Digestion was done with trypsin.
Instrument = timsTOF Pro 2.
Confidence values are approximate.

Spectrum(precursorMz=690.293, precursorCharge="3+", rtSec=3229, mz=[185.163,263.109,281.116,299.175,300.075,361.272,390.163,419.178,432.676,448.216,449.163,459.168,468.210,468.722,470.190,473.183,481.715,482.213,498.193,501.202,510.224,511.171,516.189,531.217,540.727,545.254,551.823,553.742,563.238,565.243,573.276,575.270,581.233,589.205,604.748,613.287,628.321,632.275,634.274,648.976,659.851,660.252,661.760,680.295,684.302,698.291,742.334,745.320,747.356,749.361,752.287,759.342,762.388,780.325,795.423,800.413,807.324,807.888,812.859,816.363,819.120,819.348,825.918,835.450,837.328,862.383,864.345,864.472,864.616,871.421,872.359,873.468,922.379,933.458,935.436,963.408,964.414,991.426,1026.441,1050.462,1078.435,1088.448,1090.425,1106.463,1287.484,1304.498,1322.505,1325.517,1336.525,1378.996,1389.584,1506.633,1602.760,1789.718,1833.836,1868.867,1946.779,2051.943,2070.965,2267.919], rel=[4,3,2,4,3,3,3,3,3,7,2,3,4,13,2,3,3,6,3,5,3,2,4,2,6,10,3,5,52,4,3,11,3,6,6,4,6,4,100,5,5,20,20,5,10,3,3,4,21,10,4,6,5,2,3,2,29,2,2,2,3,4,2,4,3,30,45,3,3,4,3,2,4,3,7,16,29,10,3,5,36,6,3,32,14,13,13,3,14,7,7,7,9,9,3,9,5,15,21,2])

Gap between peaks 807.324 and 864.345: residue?
Measured gap 57.021 versus residue mass 57.021: a match to glycine (G).

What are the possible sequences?
GDRSEDFGVN[Deamidated]EDLADSDAR
Confidence: 99%

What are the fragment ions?
432.676 = b8(2+); 448.216 = y4; 449.163 = internal EDFG; 459.168 = internal VN[Deamidated]ED; 473.183 = internal N[Deamidated]EDL; 482.213 = b9(2+); 531.217 = b10-NH3(2+); 553.742 = y10(2+); 563.238 = y5; 634.274 = y6; 660.252 = b6; 661.760 = b12(2+); 684.302 = parent-H2O(3+); 745.320 = b14-NH3(2+); 747.356 = y7; 807.324 = b7; 862.383 = y8; 864.345 = b8; 963.408 = b9; 991.426 = y9; 1078.435 = b10; 1088.448 = y10-H2O; 1106.463 = y10; 1304.498 = b12-H2O; 1322.505 = b12; 1506.633 = b14

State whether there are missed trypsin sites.
The peptide has 1, after R3.

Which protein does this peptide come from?
Annexin A1 (ANXA1, P04083), residues 186 to 204.

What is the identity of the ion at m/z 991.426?
That's y9 at m/z 991.426, in other words the last 9 residues (EDLADSDAR), charge 1+.